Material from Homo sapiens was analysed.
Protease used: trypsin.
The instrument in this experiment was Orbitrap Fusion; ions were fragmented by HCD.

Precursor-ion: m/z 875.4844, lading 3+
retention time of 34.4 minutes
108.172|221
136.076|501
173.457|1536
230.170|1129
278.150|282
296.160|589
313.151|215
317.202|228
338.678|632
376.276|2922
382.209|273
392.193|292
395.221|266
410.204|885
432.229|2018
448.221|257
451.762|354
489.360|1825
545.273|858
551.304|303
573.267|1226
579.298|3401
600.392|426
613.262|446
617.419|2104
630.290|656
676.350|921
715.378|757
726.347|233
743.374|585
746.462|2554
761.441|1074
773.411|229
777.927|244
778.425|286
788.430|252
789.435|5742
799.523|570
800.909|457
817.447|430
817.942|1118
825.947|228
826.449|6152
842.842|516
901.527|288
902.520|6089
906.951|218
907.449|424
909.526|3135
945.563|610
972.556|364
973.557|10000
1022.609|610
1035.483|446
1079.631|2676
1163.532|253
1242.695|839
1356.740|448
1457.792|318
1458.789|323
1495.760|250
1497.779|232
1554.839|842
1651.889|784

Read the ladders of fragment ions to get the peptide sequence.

Neutral precursor mass: 2623.431 Da, from m/z 875.4844 at charge 3+.

In the y series, reading runs from the C-terminus and begins at water plus a proton (19.018):
y1 376.276: +357.258 = K(+229.16)
y2 489.360: +113.084 = L/I
y3 617.419: +128.059 = Q
y4 746.462: +129.043 = E
y5 909.526: +163.064 = Y
y6 1022.609: +113.083 = L/I
y7 1079.631: +57.022 = G
y8 1242.695: +163.064 = Y
y9 1356.740: +114.045 = N
y10 1457.792: +101.052 = T
y11 1554.839: +97.047 = P
y12 1651.889: +97.050 = P
From the final y ion to the whole peptide (MH+): 972.55 = an open gap

b ladder as read from the N-terminus, with a proton (1.007) as the base:
b1 317.202: +316.195 = S with the terminal +229.16
b2 432.229: +115.027 = D
b3 579.298: +147.069 = F
b4 676.350: +97.052 = P
b5 789.435: +113.085 = L/I
b6 902.520: +113.085 = L/I
b7 973.557: +71.037 = A

The matched sequence, [+229.1629]-SDFPLLAPPTNYGLYEQLK[+229.1629], has a theoretical mass of 2623.430 Da. The mass differences alone cannot distinguish L from I.

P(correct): 99%
Annotated peaks:
m/z 376.276: y1
m/z 489.360: y2
m/z 617.419: y3
m/z 746.462: y4
m/z 909.526: y5
m/z 1022.609: y6
m/z 1079.631: y7
m/z 1242.695: y8
m/z 1356.740: y9
m/z 1457.792: y10
m/z 1554.839: y11
m/z 777.927: y11++
m/z 1651.889: y12
m/z 826.449: y12++
m/z 317.202: b1
m/z 432.229: b2
m/z 579.298: b3
m/z 676.350: b4
m/z 789.435: b5
m/z 902.520: b6
m/z 973.557: b7
m/z 600.392: y3-NH3
m/z 817.447: y12-H2O++
m/z 817.942: y12-NH3++
m/z 551.304: a3
m/z 761.441: a5
m/z 945.563: a7
m/z 278.150: PPT-H2O internal
m/z 296.160: PPT internal
m/z 313.151: PTN internal
m/z 410.204: PPTN internal
m/z 448.221: NYGL internal
m/z 573.267: PPTNY internal
m/z 630.290: PPTNYG internal
m/z 136.076: imm(Y)
m/z 230.170: tag ion
m/z 778.425: y11++ iso1
m/z 1458.789: y10 iso1